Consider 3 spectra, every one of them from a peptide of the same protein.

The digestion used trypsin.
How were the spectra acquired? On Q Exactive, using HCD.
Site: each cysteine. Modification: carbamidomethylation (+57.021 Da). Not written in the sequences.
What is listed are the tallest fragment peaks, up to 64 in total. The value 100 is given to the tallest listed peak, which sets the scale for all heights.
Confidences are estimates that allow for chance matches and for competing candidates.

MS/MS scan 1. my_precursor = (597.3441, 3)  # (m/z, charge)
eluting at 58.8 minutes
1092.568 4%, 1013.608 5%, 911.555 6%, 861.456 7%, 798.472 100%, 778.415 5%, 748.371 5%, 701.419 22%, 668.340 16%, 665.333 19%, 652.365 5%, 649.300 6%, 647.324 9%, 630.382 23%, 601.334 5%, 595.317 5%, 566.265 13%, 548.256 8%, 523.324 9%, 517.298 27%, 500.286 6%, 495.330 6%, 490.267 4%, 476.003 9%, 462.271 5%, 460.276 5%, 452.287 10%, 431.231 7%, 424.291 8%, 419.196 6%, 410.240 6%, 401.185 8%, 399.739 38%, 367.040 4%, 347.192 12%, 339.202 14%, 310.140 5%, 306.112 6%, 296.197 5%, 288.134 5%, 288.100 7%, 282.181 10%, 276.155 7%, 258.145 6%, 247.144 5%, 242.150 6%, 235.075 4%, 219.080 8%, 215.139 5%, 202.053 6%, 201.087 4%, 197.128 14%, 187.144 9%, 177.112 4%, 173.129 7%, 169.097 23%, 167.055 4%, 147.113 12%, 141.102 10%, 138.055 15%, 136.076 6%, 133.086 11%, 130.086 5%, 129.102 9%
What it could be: {"AM[+15.9949]SLFVLTLPAIGLAEK": "99%"}
Ion assignments: y1-H2O = 129.102, y1-NH3 = 130.086, internal PA-CO = 141.102, y1 = 147.113, internal PA = 169.097, internal LT-CO = 187.144, internal LT-H2O = 197.128, internal AE = 201.087, internal LT = 215.139, b2 = 219.080, internal M[+15.9949]S = 235.075, internal AIG = 242.150, internal FV = 247.144, y2-H2O = 258.145, y2 = 276.155, internal LPA = 282.181, b3-H2O = 288.100, b3 = 306.112, internal PAIG = 339.202, y3 = 347.192, y8^2+ = 399.739, b4-H2O = 401.185, b4 = 419.196, internal PAIGL = 452.287, y4 = 460.276, y5 = 517.298, internal PAIGLA = 523.324, b5-H2O = 548.256, b5 = 566.265, b6-CH4SO = 601.334, y6 = 630.382, b6-H2O = 647.324, b6 = 665.333, y7 = 701.419, b7 = 778.415, y8 = 798.472, b8-H2O = 861.456, y9 = 911.555

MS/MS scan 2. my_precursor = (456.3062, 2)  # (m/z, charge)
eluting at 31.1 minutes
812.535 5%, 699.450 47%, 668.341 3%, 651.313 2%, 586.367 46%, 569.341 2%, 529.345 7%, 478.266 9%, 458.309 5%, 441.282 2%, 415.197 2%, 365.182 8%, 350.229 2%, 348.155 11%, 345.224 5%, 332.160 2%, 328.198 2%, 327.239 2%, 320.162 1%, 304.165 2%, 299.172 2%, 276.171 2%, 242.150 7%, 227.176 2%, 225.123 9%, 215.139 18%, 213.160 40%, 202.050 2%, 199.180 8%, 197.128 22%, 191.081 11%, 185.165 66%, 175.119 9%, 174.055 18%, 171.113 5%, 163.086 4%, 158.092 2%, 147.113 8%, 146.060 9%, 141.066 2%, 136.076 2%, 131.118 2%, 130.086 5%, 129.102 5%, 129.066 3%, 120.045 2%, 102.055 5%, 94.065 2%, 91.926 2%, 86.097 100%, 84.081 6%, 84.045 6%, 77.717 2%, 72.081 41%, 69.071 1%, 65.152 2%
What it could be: {"VLIGALGLR": "99%"}
Ion assignments: immonium V = 72.081, immonium L/I = 86.097, internal GA = 129.066, y1-NH3 = 158.092, internal IG = 171.113, y1 = 175.119, a2 = 185.165, internal LI-CO = 199.180, b2 = 213.160, internal LI = 227.176, internal IGA = 242.150, internal GALG = 299.172, y3-NH3 = 328.198, y3 = 345.224, y7^2+ = 350.229, y4-NH3 = 441.282, y4 = 458.309, y5 = 529.345, y6-NH3 = 569.341, y6 = 586.367, y7 = 699.450, y8 = 812.535

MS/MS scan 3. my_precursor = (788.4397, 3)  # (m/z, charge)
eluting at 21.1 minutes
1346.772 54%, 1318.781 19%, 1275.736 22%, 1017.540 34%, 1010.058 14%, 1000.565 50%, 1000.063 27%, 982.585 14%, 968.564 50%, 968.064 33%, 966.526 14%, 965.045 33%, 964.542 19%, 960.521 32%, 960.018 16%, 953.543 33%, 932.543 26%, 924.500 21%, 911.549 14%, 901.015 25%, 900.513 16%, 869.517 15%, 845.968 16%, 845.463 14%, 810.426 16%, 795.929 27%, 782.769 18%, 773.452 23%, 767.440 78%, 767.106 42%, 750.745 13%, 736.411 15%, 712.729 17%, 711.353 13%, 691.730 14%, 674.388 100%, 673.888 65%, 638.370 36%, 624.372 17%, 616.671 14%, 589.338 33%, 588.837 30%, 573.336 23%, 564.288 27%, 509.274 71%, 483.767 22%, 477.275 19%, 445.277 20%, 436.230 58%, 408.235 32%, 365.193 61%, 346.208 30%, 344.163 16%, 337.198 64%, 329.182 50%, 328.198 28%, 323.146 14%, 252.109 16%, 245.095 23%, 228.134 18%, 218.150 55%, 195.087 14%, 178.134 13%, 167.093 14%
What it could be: {"LGGHAQFVRPLVAPM[+15.9949]VTGAVQAK": "99%"}
Ion assignments: internal GH-CO = 167.093, internal GH = 195.087, y2 = 218.150, b3 = 228.134, internal PM[+15.9949] = 245.095, internal GGH = 252.109, internal GGHA = 323.146, y3-H2O = 328.198, y3-NH3 = 329.182, a4 = 337.198, internal PM[+15.9949]V = 344.163, y3 = 346.208, b4 = 365.193, a5 = 408.235, b5 = 436.230, y4 = 445.277, y10-CH4SO^2+ = 477.275, b9^2+ = 483.767, y10^2+ = 509.274, b6 = 564.288, y6 = 573.336, b11^2+ = 588.837, b11^2+ isotope = 589.338, b12^2+ = 638.370, b13^2+ = 673.888, y7 = 674.388, b7 = 711.353, y20^3+ = 712.729, y22^3+ = 750.745, precursor-CH4SO^3+ = 767.106, precursor-CH4SO^3+ isotope = 767.440, y8 = 773.452, precursor-NH3^3+ = 782.769, b15^2+ = 795.929, b8 = 810.426, b16^2+ = 845.463, b16^2+ isotope = 845.968, y17^2+ = 900.513, y17^2+ isotope = 901.015, b18^2+ = 924.500, y18-CH4SO^2+ = 932.543, y10-CH4SO = 953.543, b19^2+ = 960.018, b19^2+ isotope = 960.521, y18^2+ = 964.542, y18^2+ isotope = 965.045, b9 = 966.526, y19-CH4SO^2+ = 968.064, y19-CH4SO^2+ isotope = 968.564, y19^2+ = 1000.063, y19^2+ isotope = 1000.565, y10 = 1017.540, b12 = 1275.736, a13 = 1318.781, b13 = 1346.772

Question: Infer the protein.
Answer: Mn-containing catalase (COPRO5265_1356, B5Y5X8, Coprothermobacter proteolyticus).

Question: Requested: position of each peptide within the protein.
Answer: AMSLFVLTLPAIGLAEK (55-71), VLIGALGLR (102-110), LGGHAQFVRPLVAPMVTGAVQAK (111-133).

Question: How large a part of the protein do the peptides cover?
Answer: A total of 49 of 230 residues (21%).